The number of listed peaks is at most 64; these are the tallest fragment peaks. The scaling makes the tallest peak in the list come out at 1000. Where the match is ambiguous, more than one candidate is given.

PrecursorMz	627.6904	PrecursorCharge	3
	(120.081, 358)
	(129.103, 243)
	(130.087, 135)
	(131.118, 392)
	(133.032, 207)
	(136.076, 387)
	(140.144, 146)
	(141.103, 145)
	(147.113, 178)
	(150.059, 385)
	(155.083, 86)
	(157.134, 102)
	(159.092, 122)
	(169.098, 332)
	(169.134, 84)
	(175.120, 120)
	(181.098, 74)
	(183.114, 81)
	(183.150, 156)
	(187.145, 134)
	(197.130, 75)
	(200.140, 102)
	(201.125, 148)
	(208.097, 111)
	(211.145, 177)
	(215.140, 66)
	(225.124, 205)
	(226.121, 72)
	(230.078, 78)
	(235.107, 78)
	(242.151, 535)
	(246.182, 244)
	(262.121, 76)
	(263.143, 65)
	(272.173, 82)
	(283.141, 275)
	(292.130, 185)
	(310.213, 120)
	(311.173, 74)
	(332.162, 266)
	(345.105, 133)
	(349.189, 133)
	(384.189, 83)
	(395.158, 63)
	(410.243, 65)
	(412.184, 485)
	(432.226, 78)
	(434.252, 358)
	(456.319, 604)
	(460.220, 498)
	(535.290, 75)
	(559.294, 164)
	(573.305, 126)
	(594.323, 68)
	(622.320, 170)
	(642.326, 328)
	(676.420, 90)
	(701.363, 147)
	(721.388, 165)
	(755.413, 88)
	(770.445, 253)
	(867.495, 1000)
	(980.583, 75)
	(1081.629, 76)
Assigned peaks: y1-H2O at 129.10; y1-NH3 at 130.09; Y immonium at 136.08; y1 at 147.11; b2-NH3 at 225.12; b2 at 242.15; y2 at 246.18; int. PGQ at 283.14; int. PIV at 310.21; int. PAY at 332.16; b4 at 410.24; int. PGQE at 412.18; y8(2+) at 434.25; y4 at 456.32; int. QPAY at 460.22; b5 at 573.31; int. PGQEPI at 622.32; b6 at 701.36; y7 at 770.45; y8 at 867.50; y9 at 980.58; y10 at 1081.63
Proposed sequence: LQPAYQVTLPGQEPIVK (almost certain, 99%)
Modified residues: none
Chemical formula: C87H141N21O25
Monoisotopic mass: 1880.0407 Da
Precursor mass error: +4.6 ppm
Bond coverage: 11 of 16
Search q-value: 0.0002
Protein's organism: Homo sapiens
Observed mass: 1880.049 Da
Residues the ladder does not order: L1-Q2, P3-A4, G11-E13, P14-I15

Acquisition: Sample organism: Homo sapiens. The study maps YAP residues phosphorylated by the kinase TAK1. Flag-tagged YAP was immunoprecipitated from HEK293T cells co-transfected with HA-tagged wild-type TAK1 or a kinase-dead TAK1 mutant, and its phosphorylation sites were compared by LC-MS/MS. Experimental condition: strain: HEK293T; material: cells; genotype: Flag-YAP with HA-TAK1 kinase-dead overexpression; extract: anti-Flag immunoprecipitate (YAP). Protease used: trypsin. How were the spectra acquired? On LTQ Orbitrap Elite, using HCD.